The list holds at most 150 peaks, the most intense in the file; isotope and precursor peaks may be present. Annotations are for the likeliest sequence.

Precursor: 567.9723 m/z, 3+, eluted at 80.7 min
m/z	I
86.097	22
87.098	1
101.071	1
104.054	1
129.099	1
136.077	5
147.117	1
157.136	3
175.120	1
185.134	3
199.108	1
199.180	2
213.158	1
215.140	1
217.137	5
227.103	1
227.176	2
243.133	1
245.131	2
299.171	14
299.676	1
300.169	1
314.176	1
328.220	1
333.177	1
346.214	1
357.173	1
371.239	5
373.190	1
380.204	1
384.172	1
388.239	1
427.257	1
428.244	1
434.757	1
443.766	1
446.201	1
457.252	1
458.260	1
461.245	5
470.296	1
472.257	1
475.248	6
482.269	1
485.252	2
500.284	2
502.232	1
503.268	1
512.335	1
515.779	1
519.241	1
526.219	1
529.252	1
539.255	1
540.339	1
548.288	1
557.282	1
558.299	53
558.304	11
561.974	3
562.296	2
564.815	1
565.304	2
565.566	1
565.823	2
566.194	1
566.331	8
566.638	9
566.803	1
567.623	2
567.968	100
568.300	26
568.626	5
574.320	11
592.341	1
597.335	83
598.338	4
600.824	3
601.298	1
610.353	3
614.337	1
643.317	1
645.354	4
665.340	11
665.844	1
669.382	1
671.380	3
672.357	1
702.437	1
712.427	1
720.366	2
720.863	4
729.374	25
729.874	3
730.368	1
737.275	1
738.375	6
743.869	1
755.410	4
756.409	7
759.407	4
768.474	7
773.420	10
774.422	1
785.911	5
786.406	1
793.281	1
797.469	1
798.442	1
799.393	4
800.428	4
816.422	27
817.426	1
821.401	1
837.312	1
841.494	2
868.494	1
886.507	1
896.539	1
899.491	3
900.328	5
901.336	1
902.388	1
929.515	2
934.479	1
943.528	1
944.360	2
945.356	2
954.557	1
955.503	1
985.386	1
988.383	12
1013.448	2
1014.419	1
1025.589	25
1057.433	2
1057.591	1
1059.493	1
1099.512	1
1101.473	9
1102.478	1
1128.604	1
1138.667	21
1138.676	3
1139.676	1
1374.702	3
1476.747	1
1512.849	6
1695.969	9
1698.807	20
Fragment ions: 346.214 = y3 +QAK; 475.248 = y4 +E; 574.320 = y5 +V; 645.354 = y6 +A; 759.407 = y7 +N; 380.204 = y7^2; 816.422 = y8 +G; 929.515 = y9 +I; 1374.702 = y13; 738.375 = y14^2 +T; 227.176 = b2 +LL; 328.220 = b3 +T; 610.353 = b6 +PAN; 773.420 = b7 +Y; 886.507 = b8 +I; 943.528 = b9 +G; 1128.604 = b11 +NA; 314.176 = y6-H2O^2; 799.393 = y8-NH3; 729.374 = y14-H2O^2; 785.911 = y15-H2O^2; 592.341 = b6-H2O; 755.410 = b7-H2O; 868.494 = b8-H2O; 199.180 = a2; 561.974 = p-H2O^3; 562.296 = p-NH3^3; 446.201 = PANY internal; 86.097 = imm(L/I); 101.071 = imm(Q); 136.077 = imm(Y); 729.874 = y14-H2O^2 M+1; 774.422 = b7 M+1; 786.406 = y15-H2O^2 M+1; 817.426 = y8 M+1
Likeliest peptide: LLTPANYIGNAVEQAK (confidence 90%)
Modified residues: none; Precursor mass error: -8.6 ppm; Cleavages seen: 10 of 15

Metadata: In terms of species, the sample is from Pseudomonas fluorescens. Sample details: material: cells; medium: BHI broth; time: 24 h growth; extract: whole-cell lysate, tryptic digest. The digesting enzyme was trypsin. Tandem mass spectra were obtained on TripleTOF 6600.